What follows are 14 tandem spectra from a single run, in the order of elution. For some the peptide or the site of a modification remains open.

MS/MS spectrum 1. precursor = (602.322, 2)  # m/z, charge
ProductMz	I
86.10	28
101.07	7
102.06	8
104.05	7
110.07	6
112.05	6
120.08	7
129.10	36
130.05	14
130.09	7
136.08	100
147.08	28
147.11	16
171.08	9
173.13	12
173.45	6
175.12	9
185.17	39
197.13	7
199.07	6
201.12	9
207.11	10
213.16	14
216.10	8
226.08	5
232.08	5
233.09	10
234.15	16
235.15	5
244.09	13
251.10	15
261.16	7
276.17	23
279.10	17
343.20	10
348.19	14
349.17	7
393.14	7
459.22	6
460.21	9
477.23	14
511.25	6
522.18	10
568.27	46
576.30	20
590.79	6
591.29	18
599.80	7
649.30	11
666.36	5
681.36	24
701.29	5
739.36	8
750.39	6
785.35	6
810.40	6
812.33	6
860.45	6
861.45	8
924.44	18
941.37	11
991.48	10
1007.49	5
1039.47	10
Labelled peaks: no assignments
Possible peptides: none found
Observed mass: 1202.629 Da

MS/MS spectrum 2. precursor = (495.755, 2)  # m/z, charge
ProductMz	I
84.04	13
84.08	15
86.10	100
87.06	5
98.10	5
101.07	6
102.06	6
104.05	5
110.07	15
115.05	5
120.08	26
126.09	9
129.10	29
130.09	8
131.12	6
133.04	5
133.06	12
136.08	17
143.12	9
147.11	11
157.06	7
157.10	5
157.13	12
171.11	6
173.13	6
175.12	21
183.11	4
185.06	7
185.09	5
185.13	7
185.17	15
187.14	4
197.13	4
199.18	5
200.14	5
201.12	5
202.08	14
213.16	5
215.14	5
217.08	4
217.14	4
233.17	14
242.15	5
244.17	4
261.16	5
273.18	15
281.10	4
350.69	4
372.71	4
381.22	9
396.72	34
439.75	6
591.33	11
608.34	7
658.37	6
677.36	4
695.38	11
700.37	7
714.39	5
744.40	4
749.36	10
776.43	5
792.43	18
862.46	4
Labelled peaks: no assignments
Possible peptides: unassigned
Observed mass: 989.495 Da

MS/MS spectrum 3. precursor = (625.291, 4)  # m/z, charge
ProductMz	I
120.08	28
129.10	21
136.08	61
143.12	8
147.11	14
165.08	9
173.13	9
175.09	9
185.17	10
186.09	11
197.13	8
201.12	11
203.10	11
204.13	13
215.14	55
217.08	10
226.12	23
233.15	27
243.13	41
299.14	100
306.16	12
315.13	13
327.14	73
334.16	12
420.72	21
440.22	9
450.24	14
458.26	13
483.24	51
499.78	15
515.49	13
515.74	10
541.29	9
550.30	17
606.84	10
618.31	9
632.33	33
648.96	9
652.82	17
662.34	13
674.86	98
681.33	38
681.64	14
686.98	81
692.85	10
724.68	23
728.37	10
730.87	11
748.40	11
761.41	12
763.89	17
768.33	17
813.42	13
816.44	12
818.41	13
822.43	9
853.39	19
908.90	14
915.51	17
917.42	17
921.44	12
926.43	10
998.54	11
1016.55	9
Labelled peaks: 147.11 [y1+ +K], 204.13 [y2+ +G], 768.33 [y14++], 853.39 [y16++ +GI], 917.42 [y17++ +Q], 686.98 [y19+++ +PQ], 515.49 [y19++++], 724.68 [y20+++ +L], 327.14 [b2+ +YY], 440.22 [b3+ +L], 129.10 [y1-H2O+], 908.90 [y17-NH3++], 299.14 [a2+], 136.08 [immonium Y], 515.74 [y19++++ isotope]
Possible peptides: {"YYLPQQGIASMHC[Carbamidomethyl]SANTDKEGK": "90%"}
Observed mass: 2497.135 Da
Peptide ends: one end was not made by the enzyme
Stretches of unproven order: P4-Q5, G7-I8, A9-E20

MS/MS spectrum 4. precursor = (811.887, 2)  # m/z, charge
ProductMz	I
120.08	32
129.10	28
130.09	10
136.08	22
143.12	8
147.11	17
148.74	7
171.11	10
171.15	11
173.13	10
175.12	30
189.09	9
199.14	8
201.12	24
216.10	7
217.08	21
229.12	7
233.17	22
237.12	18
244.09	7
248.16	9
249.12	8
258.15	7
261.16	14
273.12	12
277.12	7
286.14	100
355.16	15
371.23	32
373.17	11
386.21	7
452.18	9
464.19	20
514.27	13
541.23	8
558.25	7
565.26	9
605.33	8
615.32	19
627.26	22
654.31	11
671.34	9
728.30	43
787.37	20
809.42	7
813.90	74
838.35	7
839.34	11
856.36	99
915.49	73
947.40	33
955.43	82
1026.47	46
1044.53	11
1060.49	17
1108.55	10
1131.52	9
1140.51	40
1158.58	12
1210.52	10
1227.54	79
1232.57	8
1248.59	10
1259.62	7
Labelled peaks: 175.12 [y1+ +R], 514.27 [y5+], 615.32 [y6+ +T], 787.37 [y8+ +GD], 947.40 [y9+ +C[Carbamidomethyl]], 1060.49 [y10+ +L], 1131.52 [y11+ +A], 1232.57 [y12+ +T], 261.16 [b2+ +IF], 233.17 [a2+], 120.08 [immonium F]
Possible peptides: {"IFETALC[Carbamidomethyl]GDTPAGNR at M+1": "99%"}
Observed mass: 1621.759 Da (M+1 peak)
Stretches of unproven order: I1-F2, G8-D9, P11-N14

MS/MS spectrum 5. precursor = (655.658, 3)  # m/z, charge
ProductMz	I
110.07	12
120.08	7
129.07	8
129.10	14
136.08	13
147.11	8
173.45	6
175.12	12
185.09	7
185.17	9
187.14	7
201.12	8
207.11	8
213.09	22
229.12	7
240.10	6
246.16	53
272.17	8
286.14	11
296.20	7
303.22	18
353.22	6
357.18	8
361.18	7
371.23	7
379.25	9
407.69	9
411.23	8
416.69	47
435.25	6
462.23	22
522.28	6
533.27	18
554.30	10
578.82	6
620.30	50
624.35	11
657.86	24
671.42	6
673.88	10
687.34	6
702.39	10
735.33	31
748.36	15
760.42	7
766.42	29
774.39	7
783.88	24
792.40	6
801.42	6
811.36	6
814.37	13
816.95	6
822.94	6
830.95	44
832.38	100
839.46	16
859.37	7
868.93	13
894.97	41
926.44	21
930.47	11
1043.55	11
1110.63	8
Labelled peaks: 175.12 [y1+ +R], 303.22 [y2+ +K], 687.34 [y6+], 748.36 [y13++], 783.88 [y14++ +A], 868.93 [y16++ +GL], 926.44 [y17++ +N[Deamidated]], 229.12 [b2+ +LN[Deamidated]], 286.14 [b3+ +G], 201.12 [a2+], 110.07 [immonium H]
Possible peptides: {"LN[Deamidated]GLAGSLHWNNPDGDKR": "90%"}
Observed mass: 1963.952 Da
Stretches of unproven order: G6-N12, P13-D16

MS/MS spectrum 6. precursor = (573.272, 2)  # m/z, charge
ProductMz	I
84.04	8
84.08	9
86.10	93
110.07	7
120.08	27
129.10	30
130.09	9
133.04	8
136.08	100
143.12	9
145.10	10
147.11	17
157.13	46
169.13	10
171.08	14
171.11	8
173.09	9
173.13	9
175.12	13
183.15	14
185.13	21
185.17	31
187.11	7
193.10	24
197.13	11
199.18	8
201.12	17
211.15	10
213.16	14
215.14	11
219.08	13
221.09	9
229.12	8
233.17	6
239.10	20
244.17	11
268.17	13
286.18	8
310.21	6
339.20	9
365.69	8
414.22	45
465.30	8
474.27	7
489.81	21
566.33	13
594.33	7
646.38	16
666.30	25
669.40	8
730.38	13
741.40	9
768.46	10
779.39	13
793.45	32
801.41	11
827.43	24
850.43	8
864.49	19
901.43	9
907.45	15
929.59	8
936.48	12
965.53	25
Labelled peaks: 239.10 [y2+ +YG], 666.30 [b6+], 779.39 [b7+ +I], 850.43 [b8+ +A], 907.45 [b9+ +G], 221.09 [y2-H2O+], 84.04 [immonium E-H2O], 86.10 [immonium L/I], 110.07 [immonium H], 136.08 [immonium Y]
Possible peptides: {"EHAAWAIAGYG": "45%"}
Observed mass: 1144.529 Da

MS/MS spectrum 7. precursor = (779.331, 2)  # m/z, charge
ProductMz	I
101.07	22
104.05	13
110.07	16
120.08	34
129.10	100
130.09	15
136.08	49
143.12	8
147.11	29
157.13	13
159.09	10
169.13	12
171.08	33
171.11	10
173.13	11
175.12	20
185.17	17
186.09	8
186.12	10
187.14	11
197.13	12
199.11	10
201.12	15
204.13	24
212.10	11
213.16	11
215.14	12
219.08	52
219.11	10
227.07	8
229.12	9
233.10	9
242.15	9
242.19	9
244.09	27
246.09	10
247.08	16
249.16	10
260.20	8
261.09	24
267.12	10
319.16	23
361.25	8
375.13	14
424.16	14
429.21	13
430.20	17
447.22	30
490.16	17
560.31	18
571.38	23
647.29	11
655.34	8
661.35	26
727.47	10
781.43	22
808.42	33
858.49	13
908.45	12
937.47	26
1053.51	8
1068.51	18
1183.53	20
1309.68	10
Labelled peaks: 147.11 [y1+ +K], 204.13 [y2+ +G], 319.16 [y3+ +D], 447.22 [y4+ +Q], 560.31 [y5+ +I], 661.35 [y6+ +T], 808.42 [y7+ +F], 937.47 [y8+ +E], 1068.51 [y9+ +M], 1183.53 [y10+ +D], 247.08 [b2+ +DM], 375.13 [b3+ +Q], 490.16 [b4+ +D], 129.10 [y1-H2O+], 130.09 [y1-NH3+], 186.12 [y2-H2O+], 429.21 [y4-H2O+], 430.20 [y4-NH3+], 647.29 [y11-H2O++], 219.08 [a2+], 101.07 [immonium Q], 104.05 [immonium M], 120.08 [immonium F]
Possible peptides: {"DMQDMEFTIQDGK": "90%"}
Observed mass: 1556.647 Da
Stretches of unproven order: D1-M2

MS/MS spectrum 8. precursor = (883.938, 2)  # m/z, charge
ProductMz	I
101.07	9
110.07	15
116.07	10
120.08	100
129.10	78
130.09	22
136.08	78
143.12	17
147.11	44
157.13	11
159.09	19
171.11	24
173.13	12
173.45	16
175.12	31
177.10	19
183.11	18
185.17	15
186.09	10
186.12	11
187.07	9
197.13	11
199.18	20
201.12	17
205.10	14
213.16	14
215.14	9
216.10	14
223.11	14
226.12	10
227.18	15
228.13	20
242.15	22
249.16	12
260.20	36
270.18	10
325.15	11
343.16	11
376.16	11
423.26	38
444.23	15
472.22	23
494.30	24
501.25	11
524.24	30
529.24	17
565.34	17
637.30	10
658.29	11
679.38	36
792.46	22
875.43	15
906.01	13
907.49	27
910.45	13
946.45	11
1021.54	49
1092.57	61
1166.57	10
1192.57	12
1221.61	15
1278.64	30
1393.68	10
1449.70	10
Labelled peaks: 147.11 [y1+ +K], 260.20 [y2+ +L], 423.26 [y3+ +Y], 494.30 [y4+ +A], 565.34 [y5+ +A], 679.38 [y6+ +N], 792.46 [y7+ +I], 907.49 [y8+ +D], 1021.54 [y9+ +N], 1092.57 [y10+ +A], 1221.61 [y11+ +E], 1278.64 [y12+ +G], 1449.70 [y14+ +GN], 171.11 [b2+ +IG], 129.10 [y1-H2O+], 130.09 [y1-NH3+], 472.22 [b5-NH3+], 529.24 [b6-NH3+], 658.29 [b7-NH3+], 143.12 [a2+], 875.43 [precursor-NH3++], 177.10 [GF-CO internal], 186.09 [AN internal], 187.07 [GE internal], 205.10 [GF internal], 228.13 [IN internal], 343.16 [NDI internal], 376.16 [GFGN internal], 120.08 [immonium F], 136.08 [immonium Y]
Possible peptides: {"IGFGNGEANDINAAYLK": "99%"}
Observed mass: 1765.861 Da
Peptide ends: one end was not made by the enzyme
Stretches of unproven order: I1-G2, G4-N5

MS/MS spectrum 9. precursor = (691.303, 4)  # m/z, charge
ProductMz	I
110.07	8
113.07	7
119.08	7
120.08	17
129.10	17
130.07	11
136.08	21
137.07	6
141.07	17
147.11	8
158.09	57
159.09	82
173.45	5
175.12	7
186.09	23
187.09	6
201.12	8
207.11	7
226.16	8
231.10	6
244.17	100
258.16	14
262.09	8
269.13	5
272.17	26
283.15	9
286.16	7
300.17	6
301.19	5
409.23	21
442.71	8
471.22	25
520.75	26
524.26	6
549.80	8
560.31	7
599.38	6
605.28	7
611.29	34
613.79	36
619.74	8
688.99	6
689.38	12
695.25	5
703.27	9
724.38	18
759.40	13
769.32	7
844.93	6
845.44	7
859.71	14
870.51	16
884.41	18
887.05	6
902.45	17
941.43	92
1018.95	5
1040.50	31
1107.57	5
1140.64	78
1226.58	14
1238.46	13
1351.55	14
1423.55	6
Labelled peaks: 175.12 [y1+ +R], 272.17 [y2+ +P], 409.23 [y3+ +H], 524.26 [y4+ +D], 611.29 [y5+ +S], 724.38 [y6+ +I], 884.41 [y7+ +C[Carbamidomethyl]], 442.71 [y7++], 941.43 [y8+ +G], 471.22 [y8++], 1040.50 [y9+ +V], 520.75 [y9++], 1226.58 [y10+ +W], 613.79 [y10++], 1018.95 [y17++], 859.71 [y21+++], 186.09 [b2+ +NA], 1423.55 [b12+], 605.28 [y10-NH3++], 269.13 [b3-H2O+], 703.27 [b12-H2O++], 158.09 [a2+], 201.12 [IS internal], 231.10 [TE internal], 258.16 [WV-CO internal], 286.16 [WV internal], 300.17 [IW internal], 110.07 [immonium H], 120.08 [immonium F], 136.08 [immonium Y], 159.09 [immonium W]
Possible peptides: {"NATEFYHDTDN[Deamidated]NIWVGC[Carbamidomethyl]ISDHPR": "50%", "NATEFYHDTDNN[Deamidated]IWVGC[Carbamidomethyl]ISDHPR": "45%"}
Observed mass: 2761.183 Da

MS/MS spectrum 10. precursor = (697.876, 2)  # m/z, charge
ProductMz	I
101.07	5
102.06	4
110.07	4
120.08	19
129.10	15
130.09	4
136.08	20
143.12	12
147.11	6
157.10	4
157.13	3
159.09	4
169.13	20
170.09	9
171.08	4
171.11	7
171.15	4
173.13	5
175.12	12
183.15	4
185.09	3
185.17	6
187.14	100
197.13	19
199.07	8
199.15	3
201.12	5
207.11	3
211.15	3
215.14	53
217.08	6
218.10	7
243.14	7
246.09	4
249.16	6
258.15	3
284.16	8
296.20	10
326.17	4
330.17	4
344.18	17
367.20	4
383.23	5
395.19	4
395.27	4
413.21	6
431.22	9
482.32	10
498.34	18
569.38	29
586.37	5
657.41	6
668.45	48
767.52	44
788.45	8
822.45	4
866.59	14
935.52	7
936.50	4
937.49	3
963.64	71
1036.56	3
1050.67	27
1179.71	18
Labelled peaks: 175.12 [y1+ +R], 586.37 [y6+], 657.41 [y7+ +A], 788.45 [y8+ +M], 935.52 [y9+ +F], 1036.56 [y10+ +T], 171.11 [b2+ +AV], 258.15 [b3+ +S], 143.12 [a2+], 120.08 [immonium F]
Possible peptides: {"AVSTTFMAGVLAAR": "90%"}
Observed mass: 1393.737 Da
Peptide ends: one end was not made by the enzyme
Stretches of unproven order: A1-V2, G9-A13

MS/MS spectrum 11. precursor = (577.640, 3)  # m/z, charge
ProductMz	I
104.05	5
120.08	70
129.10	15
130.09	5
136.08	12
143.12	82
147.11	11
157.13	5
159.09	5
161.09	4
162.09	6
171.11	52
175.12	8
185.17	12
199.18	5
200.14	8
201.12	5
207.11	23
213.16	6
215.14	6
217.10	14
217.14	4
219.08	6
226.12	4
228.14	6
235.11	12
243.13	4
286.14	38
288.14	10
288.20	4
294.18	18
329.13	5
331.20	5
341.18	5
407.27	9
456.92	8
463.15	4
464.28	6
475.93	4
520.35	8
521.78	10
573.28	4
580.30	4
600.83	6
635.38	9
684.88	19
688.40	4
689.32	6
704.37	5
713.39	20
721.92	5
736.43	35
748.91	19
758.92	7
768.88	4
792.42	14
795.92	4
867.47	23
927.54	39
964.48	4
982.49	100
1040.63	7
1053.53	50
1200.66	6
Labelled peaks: 175.12 [y1+ +R], 927.54 [y7+], 464.28 [y7++], 1040.63 [y8+ +L], 1200.66 [y9+ +C[Carbamidomethyl]], 600.83 [y9++], 684.88 [y11++ +PA], 713.39 [y12++ +G], 475.93 [y12+++], 748.91 [y13++ +A], 792.42 [y14++ +S], 235.11 [b2+ +FS], 200.14 [y3-NH3++], 217.10 [b2-H2O+], 288.14 [b3-H2O+], 207.11 [a2+], 226.12 [AGP internal], 329.13 [PAC[Carbamidomethyl] internal], 120.08 [immonium F], 159.09 [immonium W]
Possible peptides: {"FSAGPAC[Carbamidomethyl]LPEWVLKR": "98%"}
Observed mass: 1729.898 Da
Peptide ends: one end was not made by the enzyme
Stretches of unproven order: P5-A6, P9-K14

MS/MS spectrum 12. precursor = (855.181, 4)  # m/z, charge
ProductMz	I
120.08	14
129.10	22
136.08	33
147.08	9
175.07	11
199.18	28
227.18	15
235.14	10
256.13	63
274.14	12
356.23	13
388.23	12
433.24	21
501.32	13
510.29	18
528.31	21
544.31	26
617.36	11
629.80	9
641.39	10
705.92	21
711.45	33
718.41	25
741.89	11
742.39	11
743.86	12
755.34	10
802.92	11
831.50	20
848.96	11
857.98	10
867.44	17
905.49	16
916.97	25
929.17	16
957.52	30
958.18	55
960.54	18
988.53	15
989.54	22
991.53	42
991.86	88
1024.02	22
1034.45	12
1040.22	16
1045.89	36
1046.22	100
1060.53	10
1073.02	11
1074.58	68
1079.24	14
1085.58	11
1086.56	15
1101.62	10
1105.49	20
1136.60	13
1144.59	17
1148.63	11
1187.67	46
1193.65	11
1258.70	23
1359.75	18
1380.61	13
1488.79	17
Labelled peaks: 388.23 [y4+], 501.32 [y5+ +I], 711.45 [y7+ +PL], 356.23 [y7++], 802.92 [y15++], 867.44 [y16++ +E], 916.97 [y17++ +V], 1024.02 [y19++ +DV], 629.80 [b12++], 743.86 [b14++ +LD], 136.08 [immonium Y]
Possible peptides: {"TKEPGAN[Deamidated]GEPLYLDVVEC[Carbamidomethyl]YAGKENAPLIVGGR": "70%"}
Observed mass: 3416.695 Da

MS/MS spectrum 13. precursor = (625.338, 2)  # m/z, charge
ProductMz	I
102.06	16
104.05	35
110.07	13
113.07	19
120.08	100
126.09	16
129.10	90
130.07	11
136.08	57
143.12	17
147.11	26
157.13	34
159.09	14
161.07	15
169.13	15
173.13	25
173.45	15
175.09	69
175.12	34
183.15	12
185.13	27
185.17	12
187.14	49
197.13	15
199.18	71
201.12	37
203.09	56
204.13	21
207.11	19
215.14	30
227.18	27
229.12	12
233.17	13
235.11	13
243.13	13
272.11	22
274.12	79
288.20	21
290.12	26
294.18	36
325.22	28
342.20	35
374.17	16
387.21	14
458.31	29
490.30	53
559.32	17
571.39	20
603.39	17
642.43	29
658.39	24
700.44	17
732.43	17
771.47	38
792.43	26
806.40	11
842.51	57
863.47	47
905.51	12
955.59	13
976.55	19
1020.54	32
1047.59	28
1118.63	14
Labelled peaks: 294.18 [y2+ +KF], 490.30 [y4+ +PV], 603.39 [y5+ +L], 732.43 [y6+ +E], 863.47 [y7+ +M], 976.55 [y8+ +L], 1047.59 [y9+ +A], 1118.63 [y10+ +A], 203.09 [b2+ +MA], 274.12 [b3+ +A], 387.21 [b4+ +L], 175.09 [a2+], 325.22 [PVK internal], 374.17 [LME internal], 102.06 [immonium E], 104.05 [immonium M], 120.08 [immonium F]
Possible peptides: {"MAALMELPVKF": "99%"}
Observed mass: 1248.661 Da
Peptide ends: one end was not made by the enzyme
Stretches of unproven order: P8-V9, K10-F11

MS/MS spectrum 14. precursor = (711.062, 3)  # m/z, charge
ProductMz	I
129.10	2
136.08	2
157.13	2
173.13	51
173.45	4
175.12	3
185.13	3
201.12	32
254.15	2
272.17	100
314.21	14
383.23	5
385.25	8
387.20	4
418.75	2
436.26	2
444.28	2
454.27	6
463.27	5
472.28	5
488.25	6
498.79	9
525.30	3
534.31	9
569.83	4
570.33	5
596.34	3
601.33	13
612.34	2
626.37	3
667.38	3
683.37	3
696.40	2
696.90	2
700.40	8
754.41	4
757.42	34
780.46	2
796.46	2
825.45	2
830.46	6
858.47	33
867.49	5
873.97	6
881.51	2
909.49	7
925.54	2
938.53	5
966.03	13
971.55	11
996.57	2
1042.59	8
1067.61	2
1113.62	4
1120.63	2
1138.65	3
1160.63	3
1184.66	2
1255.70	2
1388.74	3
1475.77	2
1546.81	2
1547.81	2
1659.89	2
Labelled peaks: no assignments
Possible peptides: not identified
Observed mass: 2130.164 Da

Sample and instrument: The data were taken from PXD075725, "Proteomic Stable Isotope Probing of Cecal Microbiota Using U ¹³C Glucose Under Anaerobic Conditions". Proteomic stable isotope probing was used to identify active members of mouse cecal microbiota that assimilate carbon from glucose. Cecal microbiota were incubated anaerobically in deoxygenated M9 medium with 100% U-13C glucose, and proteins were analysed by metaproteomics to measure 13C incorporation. Sample conditions: organism: mouse cecal microbiota; treatment: 100% U-13C glucose labelling; medium: deoxygenated M9 medium with 0.3 g/L sodium thioglycolate; setting: anaerobic incubation. Protein digestion was performed with trypsin. Measured on Orbitrap Fusion Lumos (HCD).